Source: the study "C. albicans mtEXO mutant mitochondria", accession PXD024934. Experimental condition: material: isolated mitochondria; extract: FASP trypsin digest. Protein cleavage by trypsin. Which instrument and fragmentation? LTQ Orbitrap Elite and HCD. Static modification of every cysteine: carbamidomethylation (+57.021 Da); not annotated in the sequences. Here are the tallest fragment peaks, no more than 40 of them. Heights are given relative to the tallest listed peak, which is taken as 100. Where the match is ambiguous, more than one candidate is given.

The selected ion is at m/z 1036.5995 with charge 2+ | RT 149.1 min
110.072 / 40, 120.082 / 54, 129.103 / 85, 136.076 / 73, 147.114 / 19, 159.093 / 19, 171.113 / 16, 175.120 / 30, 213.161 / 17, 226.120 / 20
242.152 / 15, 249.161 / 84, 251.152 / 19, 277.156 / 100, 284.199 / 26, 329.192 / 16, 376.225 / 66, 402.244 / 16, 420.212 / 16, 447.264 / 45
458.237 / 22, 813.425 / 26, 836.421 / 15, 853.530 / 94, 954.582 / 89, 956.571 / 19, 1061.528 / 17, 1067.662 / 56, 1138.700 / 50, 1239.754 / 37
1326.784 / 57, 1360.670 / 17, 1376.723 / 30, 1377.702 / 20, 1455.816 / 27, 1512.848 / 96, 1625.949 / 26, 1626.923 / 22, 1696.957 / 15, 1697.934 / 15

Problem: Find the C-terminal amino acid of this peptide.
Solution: Arginine (R).

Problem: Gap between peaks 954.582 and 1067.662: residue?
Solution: That is a gap of 113.080, so it matches leucine or isoleucine (L/I) (residue mass 113.084).

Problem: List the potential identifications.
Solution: YIVALGESTAITPILQNLR
Posterior probability: 99%
Runners-up: none in contention

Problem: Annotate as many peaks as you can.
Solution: 277.156 b2 | 1512.848 y14 | 853.530 y7 | 954.582 y8 | 249.161 a2 | 136.076 imm Y | 376.225 b3 | 1326.784 y12 | 1067.662 y9 | 1138.700 y10 | 447.264 b4 | 1239.754 y11 | 175.120 y1 | 1455.816 y13 | 1625.949 y15 | 284.199 IVA internal | 213.161 IV internal | 171.113 VA internal | 402.244 y3 | 1696.957 y16 | 242.152 LQ internal